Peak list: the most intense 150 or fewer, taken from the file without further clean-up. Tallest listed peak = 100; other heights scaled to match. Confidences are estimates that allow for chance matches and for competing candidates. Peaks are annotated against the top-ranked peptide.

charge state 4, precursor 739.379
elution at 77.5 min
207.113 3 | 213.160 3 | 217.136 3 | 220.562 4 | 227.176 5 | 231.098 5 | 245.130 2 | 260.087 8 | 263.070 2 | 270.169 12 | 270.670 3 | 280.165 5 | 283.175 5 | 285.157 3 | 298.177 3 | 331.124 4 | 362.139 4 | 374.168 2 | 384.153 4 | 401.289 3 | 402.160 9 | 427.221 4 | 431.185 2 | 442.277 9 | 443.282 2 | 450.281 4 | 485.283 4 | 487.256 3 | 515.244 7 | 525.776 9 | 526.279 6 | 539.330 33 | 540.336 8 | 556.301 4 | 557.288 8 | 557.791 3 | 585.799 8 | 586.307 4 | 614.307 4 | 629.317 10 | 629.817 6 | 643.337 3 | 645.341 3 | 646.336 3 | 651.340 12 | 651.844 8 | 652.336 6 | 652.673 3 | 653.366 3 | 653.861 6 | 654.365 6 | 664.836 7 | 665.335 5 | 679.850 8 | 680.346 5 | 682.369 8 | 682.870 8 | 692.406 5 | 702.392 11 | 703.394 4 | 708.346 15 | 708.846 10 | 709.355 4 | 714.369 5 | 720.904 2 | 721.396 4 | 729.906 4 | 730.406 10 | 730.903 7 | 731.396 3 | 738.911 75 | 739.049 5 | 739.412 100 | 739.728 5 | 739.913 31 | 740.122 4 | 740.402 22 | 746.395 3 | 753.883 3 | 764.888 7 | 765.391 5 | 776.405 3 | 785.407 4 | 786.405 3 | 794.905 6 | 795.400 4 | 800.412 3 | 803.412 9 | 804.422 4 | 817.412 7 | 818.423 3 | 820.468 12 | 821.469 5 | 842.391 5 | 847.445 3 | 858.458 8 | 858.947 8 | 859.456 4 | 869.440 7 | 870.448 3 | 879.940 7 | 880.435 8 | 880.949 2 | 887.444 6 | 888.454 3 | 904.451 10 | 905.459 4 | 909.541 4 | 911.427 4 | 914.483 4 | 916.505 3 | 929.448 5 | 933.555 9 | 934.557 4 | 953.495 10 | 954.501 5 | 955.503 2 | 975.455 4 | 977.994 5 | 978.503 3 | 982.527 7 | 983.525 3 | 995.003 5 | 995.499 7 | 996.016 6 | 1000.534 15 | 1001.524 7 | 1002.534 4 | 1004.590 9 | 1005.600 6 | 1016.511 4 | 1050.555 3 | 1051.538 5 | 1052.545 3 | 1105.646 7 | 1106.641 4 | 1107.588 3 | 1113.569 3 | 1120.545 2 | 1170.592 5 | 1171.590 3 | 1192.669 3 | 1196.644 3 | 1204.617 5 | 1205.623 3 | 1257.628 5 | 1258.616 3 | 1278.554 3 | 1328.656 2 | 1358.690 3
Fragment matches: y3 +LLR 401.289, y5 +HD 653.366, y7 +ES 869.440, y8 +F 1016.511, y9 +P 1113.569, y10 +G 1170.592, y10^2 585.799, y11 +S 1257.628, y11^2 629.317, y12 +A 1328.656, y12^2 664.836, y13^2 +S 708.346, y14^2 +L 764.888, y16^2 +TE 879.940, y18^2 +PV 977.994, b6 557.288, b8 +KD 800.412, b9 +S 887.444, b10 +I 1000.534, b12 +PV 1196.644, b10-H2O 982.527, SIP-H2O internal 280.165, SIP internal 298.177, PFE internal 374.168, PVTE internal 427.221, y10^2 iso1 586.307, y11^2 iso1 629.817, y12^2 iso1 665.335, y13^2 iso1 708.846, y14^2 iso1 765.391, y7 iso1 870.448, y16^2 iso1 880.435, b9 iso1 888.454, y18^2 iso1 978.503, b10-H2O iso1 983.525, y10 iso1 1171.590
Sequence: GLGSELKDSIPVTELSASGPFESHDLLR
Confidence: fairly high
Modified residues: none; Formula: C129H208N34O45; Explained intensity: 20%; Cleavages seen: 15 of 27; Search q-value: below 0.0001; From protein: Proteasome maturation protein (POMP, Q9Y244); Location: 5-32; Species: Homo sapiens; Order not shown by the fragments: G1-L6, K7-D8, P11-V12, T13-E14, E22-S23, H24-D25, L26-R28
Another precursor seems to contribute: SGDAAIVDM[Oxidation]VPGKPMCVESFSDYPPLGR, 4+, precursor 739.35. Ions: b3 260.087, b4 331.124, b5 402.160, y4 442.277, b6 515.244, y5 539.330, y6 702.392, y7 817.412, y8 904.451

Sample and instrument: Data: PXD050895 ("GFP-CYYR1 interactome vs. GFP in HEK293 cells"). Biological source: Homo sapiens. The sample: strain: HEK293; material: cell lysate; extract: GFP-Trap affinity pull-down. The peptides come from proteins digested with trypsin. Fragmentation was carried out by HCD, with Q Exactive HF-X as the instrument.